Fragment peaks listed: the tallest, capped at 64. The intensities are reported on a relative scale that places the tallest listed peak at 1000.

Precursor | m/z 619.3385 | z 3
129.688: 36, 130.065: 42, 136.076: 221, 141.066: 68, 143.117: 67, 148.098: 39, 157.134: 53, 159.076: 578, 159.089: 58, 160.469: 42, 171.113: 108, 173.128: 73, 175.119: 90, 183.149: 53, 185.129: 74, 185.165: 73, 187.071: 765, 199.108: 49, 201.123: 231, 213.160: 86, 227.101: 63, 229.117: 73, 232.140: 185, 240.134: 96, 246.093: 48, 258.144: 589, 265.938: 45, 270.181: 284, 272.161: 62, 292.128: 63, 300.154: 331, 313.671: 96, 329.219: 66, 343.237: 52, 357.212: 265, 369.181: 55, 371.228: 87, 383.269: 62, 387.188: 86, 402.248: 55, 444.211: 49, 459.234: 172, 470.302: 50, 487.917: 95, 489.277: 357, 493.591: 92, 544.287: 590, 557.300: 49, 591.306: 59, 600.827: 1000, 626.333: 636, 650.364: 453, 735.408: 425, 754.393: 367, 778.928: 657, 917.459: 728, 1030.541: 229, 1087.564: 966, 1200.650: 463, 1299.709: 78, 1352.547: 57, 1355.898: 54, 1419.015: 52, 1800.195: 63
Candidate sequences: {"DALSGLVLGLYQHSAVGR": "99%"}
Modifications: none
Elemental formula: C82H134N24O25
Theoretical neutral mass: 1854.9952 Da
Share of listed intensity explained: 90%
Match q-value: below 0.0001
Protein match: Phosphoglucomutase/phosphomannomutase alpha/beta/alpha domain I (Pden_4824, A1BBJ1)
Position in protein: 187-204
Protein's organism: Paracoccus denitrificans
Measured neutral mass: 1854.994 Da
Order not fixed by the main ion series: D1-A2, A15-V16
Peak assignments:
129.688: 36 ?, 130.065: 42 ?, 136.076: 221 immonium Y, 141.066: 68 ?, 143.117: 67 GL-CO internal, 148.098: 39 ?, 157.134: 53 AL-CO internal, 159.076: 578 a(2), 159.089: 58 ?, 160.469: 42 ?, 171.113: 108 GL internal, 173.128: 73 LS-CO internal, 175.119: 90 y(1), 183.149: 53 ?, 185.129: 74 AL internal, 185.165: 73 LV-CO internal, 187.071: 765 b(2), 199.108: 49 ?, 201.123: 231 LS internal, 213.160: 86 LV internal, 227.101: 63 ?, 229.117: 73 ?, 232.140: 185 y(2), 240.134: 96 LSG-H2O internal, 246.093: 48 ?, 258.144: 589 LSG internal, 265.938: 45 ?, 270.181: 284 GLV internal, 272.161: 62 a(3), 292.128: 63 YQ internal, 300.154: 331 b(3), 313.671: 96 y(6)²⁺, 329.219: 66 ?, 343.237: 52 ?, 357.212: 265 SGLV internal, 369.181: 55 b(4)-H2O, 371.228: 87 LSGL internal, 383.269: 62 ?, 387.188: 86 b(4), 402.248: 55 y(4), 444.211: 49 b(5), 459.234: 172 y(8)²⁺, 470.302: 50 ?, 487.917: 95 ?, 489.277: 357 y(5), 493.591: 92 ?, 544.287: 590 y(10)²⁺, 557.300: 49 b(6), 591.306: 59 ?, 600.827: 1000 y(11)²⁺, 626.333: 636 y(6), 650.364: 453 y(12)²⁺, 735.408: 425 y(14)²⁺, 754.393: 367 y(7), 778.928: 657 y(15)²⁺, 917.459: 728 y(8), 1030.541: 229 y(9), 1087.564: 966 y(10), 1200.650: 463 y(11), 1299.709: 78 y(12), 1352.547: 57 ?, 1355.898: 54 ?, 1419.015: 52 ?, 1800.195: 63 ?

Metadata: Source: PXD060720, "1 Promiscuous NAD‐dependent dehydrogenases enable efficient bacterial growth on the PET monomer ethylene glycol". Sample organism: Paracoccus denitrificans SD1. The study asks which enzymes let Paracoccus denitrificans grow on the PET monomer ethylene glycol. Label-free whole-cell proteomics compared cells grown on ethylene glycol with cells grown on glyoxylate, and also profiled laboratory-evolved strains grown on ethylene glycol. Recorded for this sample: material: cells. Digestion was done with trypsin. Instrument = Orbitrap Exploris 480; fragmentation = HCD.